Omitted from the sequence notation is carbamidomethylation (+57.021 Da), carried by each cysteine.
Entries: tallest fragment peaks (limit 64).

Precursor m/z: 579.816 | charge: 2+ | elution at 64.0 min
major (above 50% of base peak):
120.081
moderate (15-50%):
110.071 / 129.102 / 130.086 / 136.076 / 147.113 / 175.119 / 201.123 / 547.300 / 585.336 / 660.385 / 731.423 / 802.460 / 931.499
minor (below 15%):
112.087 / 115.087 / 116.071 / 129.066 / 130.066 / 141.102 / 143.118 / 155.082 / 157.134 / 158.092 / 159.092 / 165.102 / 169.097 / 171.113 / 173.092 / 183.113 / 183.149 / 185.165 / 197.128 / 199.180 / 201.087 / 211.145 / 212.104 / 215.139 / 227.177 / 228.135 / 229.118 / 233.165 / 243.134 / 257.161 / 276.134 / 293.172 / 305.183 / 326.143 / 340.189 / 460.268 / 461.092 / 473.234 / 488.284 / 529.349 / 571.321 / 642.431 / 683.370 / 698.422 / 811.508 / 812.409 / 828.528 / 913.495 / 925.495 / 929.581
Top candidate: GGLEAALSWVR [99%]
PTMs: none
Elemental formula: C52H83N15O15
Calculated monoisotopic mass: 1157.6193 Da
Matched intensity: 26%
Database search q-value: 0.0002
Protein: IRG-type G domain-containing protein (G1TUP2)
Protein positions: 105-115
Species: Oryctolagus cuniculus
Observed mass: 1157.617 Da
Fragment matches: y1 = 175.119, y3 = 460.268, y4 = 547.300, y5 = 660.385, y6 = 731.423, y7 = 802.460, y8 = 931.499, b3 = 228.135, y1-NH3 = 158.092, y2-NH3 = 257.161, y8-H2O = 913.495, immonium R-NH3 = 112.087, immonium W = 159.092
Apparently also in the isolation window: KQSEPLEIILPALER (3+, m/z 579.33): b4 = 473.234, y4 = 488.284, y5 = 585.336, b6 = 683.370, y6 = 698.422, y7 = 811.508, b8 = 925.495

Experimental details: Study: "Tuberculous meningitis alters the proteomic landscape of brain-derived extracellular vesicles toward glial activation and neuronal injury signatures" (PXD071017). The sample derives from Oryctolagus cuniculus. Sample details: material: brain-derived extracellular vesicles. Proteolysis: trypsin. Instrument of acquisition: Orbitrap Exploris 240.